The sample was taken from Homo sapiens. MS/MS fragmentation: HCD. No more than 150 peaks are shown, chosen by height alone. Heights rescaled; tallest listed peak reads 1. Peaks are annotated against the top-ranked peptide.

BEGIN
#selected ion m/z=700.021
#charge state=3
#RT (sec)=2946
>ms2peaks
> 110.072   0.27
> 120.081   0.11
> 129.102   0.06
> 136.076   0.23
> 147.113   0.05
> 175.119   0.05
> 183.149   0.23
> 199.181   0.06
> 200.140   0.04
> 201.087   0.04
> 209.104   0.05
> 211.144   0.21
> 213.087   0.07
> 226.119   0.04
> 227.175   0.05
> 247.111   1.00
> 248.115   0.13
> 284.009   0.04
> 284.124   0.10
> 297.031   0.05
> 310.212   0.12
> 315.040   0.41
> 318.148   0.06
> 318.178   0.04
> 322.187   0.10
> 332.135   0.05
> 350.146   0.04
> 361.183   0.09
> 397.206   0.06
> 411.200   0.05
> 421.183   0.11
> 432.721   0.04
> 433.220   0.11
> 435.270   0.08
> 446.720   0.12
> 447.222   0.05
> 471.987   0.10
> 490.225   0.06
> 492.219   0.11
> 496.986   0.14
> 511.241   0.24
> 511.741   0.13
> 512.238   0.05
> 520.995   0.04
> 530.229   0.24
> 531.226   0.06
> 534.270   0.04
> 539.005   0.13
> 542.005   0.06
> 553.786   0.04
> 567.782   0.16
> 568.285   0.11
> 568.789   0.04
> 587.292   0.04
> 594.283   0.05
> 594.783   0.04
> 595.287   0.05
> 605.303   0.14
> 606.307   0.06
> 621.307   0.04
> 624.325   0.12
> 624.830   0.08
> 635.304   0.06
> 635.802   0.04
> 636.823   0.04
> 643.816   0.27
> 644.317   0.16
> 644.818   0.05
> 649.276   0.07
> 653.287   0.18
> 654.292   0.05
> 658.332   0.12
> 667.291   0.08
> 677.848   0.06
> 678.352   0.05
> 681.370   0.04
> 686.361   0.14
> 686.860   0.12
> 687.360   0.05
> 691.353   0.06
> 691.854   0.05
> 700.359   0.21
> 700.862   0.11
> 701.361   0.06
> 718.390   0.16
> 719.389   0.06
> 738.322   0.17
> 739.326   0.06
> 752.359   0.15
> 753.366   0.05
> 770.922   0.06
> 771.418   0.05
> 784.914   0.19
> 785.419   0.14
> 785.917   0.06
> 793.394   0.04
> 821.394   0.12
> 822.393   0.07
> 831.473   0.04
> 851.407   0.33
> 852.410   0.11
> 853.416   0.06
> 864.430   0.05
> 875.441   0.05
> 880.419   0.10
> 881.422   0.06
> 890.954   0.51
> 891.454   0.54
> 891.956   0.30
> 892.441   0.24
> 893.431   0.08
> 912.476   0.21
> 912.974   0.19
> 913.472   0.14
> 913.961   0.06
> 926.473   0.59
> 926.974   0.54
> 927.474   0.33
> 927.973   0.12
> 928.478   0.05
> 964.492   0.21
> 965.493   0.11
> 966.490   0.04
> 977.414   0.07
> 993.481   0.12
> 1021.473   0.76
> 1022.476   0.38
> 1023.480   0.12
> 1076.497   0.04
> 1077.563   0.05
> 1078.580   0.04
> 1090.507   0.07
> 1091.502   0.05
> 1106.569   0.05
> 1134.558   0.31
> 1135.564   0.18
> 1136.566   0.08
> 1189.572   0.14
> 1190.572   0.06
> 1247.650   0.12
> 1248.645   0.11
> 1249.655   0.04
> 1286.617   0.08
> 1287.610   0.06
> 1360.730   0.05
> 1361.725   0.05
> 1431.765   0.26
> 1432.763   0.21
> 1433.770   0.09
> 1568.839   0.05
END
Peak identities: 247.11: y2 +PM, 318.15: y3 +A, 530.23: y5 +PD, 667.29: y6 +H, 738.32: y7 +A, 851.41: y8 +L, 964.49: y9 +L, 433.22: b3 +FER, 658.33: b5 +PQ, 821.39: b6 +Y, 411.20: b6^2, 892.44: b7 +A, 446.72: b7^2, 1021.47: b8 +E, 511.24: b8^2, 1134.56: b9 +I, 567.78: b9^2, 1247.65: b10 +L, 624.33: b10^2, 1360.73: b11 +L, 1431.77: b12 +A, 784.91: b13^2 +H, 890.95: b15^2 +PD, 926.47: b16^2 +A, 649.28: y6-18, 793.39: a6, 993.48: a8, 1106.57: a9, 199.18: internal IL-28, 201.09: internal AE, 209.10: internal AH, 213.09: internal PD, 226.12: internal PQ, 227.18: internal IL, 284.12: internal PDA, 322.19: internal LAH, 350.15: internal HPD, 421.18: internal AHPD, 435.27: internal LLAH, 110.07: immonium H, 120.08: immonium F, 136.08: immonium Y, 248.12: y2 13C, 447.22: b7^2 13C, 511.74: b8^2 13C, 512.24: b8^2 13C2, 568.29: b9^2 13C, 568.79: b9^2 13C2, 624.83: b10^2 13C, 739.33: y7 13C, 785.42: b13^2 13C, 785.92: b13^2 13C2, 822.39: b6 13C, 852.41: y8 13C, 853.42: y8 13C2, 891.45: b15^2 13C, 891.96: b15^2 13C2, 926.97: b16^2 13C, 927.47: b16^2 13C2, 927.97: b16^2 13C3, 965.49: y9 13C, 966.49: y9 13C2, 1022.48: b8 13C, 1023.48: b8 13C2, 1135.56: b9 13C, 1136.57: b9 13C2, 1248.65: b10 13C, 1249.66: b10 13C2, 1361.73: b11 13C, 1432.76: b12 13C, 1433.77: b12 13C2
Candidates: {"FERPQYAEILLAHPDAPM": "confident"}
Cleavages seen: 12 of 17 | Observed mass: 2097.041 Da | Order not shown by the fragments: F1-R3, P4-Q5, P14-D15, P17-M18